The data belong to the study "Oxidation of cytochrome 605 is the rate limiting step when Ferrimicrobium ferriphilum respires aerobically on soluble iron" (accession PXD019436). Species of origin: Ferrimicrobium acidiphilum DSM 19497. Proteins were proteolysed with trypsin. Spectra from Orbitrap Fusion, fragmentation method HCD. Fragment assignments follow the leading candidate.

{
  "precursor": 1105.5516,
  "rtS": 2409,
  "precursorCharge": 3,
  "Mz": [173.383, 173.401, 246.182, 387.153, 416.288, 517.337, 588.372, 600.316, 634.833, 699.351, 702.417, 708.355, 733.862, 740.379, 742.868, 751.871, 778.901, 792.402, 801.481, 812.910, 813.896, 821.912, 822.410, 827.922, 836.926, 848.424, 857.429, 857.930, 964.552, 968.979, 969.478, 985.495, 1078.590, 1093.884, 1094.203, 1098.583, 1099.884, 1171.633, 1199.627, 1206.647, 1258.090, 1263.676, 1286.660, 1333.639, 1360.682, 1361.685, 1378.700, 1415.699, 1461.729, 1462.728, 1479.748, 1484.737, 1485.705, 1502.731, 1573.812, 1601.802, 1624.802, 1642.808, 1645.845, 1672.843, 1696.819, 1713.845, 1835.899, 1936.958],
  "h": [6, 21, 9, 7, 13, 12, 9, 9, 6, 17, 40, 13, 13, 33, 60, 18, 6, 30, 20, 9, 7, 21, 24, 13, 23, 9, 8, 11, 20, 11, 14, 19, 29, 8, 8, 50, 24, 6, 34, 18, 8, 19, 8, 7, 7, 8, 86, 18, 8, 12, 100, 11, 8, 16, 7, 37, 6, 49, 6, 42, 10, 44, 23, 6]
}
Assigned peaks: 246.18 [y2], 416.29 [y4], 517.34 [y5], 588.37 [y6], 702.42 [y7], 801.48 [y8], 964.55 [y9], 1078.59 [y10], 1206.65 [y11], 1263.68 [y12], 1378.70 [y13], 1479.75 [y14], 740.38 [y14²⁺], 1642.81 [y15], 821.91 [y15²⁺], 1713.85 [y16], 857.43 [y16²⁺], 985.50 [b9], 1098.58 [b10], 1199.63 [b11], 600.32 [b11²⁺], 1286.66 [b12], 1415.70 [b13], 708.36 [b13²⁺], 1502.73 [b14], 751.87 [b14²⁺], 1601.80 [b15], 1672.84 [b16], 836.93 [b16²⁺], 1835.90 [b17], 1936.96 [b18], 968.98 [b18²⁺], 1360.68 [y13-H2O], 1361.69 [y13-NH3], 1461.73 [y14-H2O], 1462.73 [y14-NH3], 1624.80 [y15-H2O], 812.91 [y15-H2O²⁺], 1696.82 [y16-NH3], 848.42 [y16-H2O²⁺], 634.83 [b12-H2O²⁺], 699.35 [b13-H2O²⁺], 1484.74 [b14-H2O], 1485.71 [b14-NH3], 742.87 [b14-H2O²⁺], 792.40 [b15-H2O²⁺], 827.92 [b16-H2O²⁺], 1171.63 [a11], 1573.81 [a15], 1099.88 [p-NH3³⁺], 822.41 [y15²⁺+i], 857.93 [y16²⁺+i], 969.48 [b18²⁺+i]
Best candidate: AAETDLRN[Deamidated]LLTSESVAYTN[Deamidated]GQNYVNATGLVK
Estimated confidence: good
Mods: deamidation on N8 and deamidation on N19; Chemical formula: C142H228N38O53; Monoisotopic mass: 3313.6314 Da; Matched intensity: 92%; Protein match: Type II secretion system protein G (epsG, A0A0D8FU61); Location: 50-80; Protein's organism: Ferrimicrobium acidiphilum